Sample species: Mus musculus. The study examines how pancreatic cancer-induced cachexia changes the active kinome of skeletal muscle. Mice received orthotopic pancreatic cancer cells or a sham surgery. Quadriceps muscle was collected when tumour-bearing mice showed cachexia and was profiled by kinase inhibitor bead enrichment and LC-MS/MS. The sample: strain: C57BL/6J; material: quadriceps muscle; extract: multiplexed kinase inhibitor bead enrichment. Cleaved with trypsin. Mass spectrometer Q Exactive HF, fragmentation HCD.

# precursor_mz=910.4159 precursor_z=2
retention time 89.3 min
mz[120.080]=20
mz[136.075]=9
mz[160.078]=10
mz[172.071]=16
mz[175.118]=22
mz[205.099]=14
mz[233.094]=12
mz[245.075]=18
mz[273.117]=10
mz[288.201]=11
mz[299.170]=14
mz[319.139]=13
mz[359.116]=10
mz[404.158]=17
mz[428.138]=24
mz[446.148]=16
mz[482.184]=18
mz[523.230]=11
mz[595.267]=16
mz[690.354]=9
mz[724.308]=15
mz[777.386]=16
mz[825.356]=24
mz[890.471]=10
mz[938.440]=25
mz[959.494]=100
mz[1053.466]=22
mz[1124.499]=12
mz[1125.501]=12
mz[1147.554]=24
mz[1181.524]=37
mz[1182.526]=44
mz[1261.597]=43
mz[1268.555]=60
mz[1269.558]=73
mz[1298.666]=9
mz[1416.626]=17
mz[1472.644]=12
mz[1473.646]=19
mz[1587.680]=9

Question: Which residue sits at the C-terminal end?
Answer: That is arginine (R).

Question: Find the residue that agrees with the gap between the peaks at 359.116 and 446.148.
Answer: The match is serine (S): gap 87.032, residue mass 87.032.

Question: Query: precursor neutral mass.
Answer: That works out to 1818.817 Da: (m/z − 1.00728) × 2.

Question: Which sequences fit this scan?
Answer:
* DENSINGMPNMTVELR (very strong)

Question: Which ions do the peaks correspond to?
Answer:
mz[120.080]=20 ?
mz[136.075]=9 ?
mz[160.078]=10 ?
mz[172.071]=16 ?
mz[175.118]=22 y1
mz[205.099]=14 ?
mz[233.094]=12 ?
mz[245.075]=18 b2
mz[273.117]=10 ?
mz[288.201]=11 y2
mz[299.170]=14 ?
mz[319.139]=13 ?
mz[359.116]=10 b3
mz[404.158]=17 ?
mz[428.138]=24 b4-H2O
mz[446.148]=16 b4
mz[482.184]=18 ?
mz[523.230]=11 ?
mz[595.267]=16 ?
mz[690.354]=9 ?
mz[724.308]=15 ?
mz[777.386]=16 ?
mz[825.356]=24 ?
mz[890.471]=10 ?
mz[938.440]=25 ?
mz[959.494]=100 y8
mz[1053.466]=22 ?
mz[1124.499]=12 ?
mz[1125.501]=12 ?
mz[1147.554]=24 y10
mz[1181.524]=37 ?
mz[1182.526]=44 ?
mz[1261.597]=43 y11
mz[1268.555]=60 ?
mz[1269.558]=73 ?
mz[1298.666]=9 ?
mz[1416.626]=17 ?
mz[1472.644]=12 ?
mz[1473.646]=19 ?
mz[1587.680]=9 ?

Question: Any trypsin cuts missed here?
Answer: No, none.

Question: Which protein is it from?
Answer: Glycogen debranching enzyme (Agl, F8VPN4), residues 792 to 807.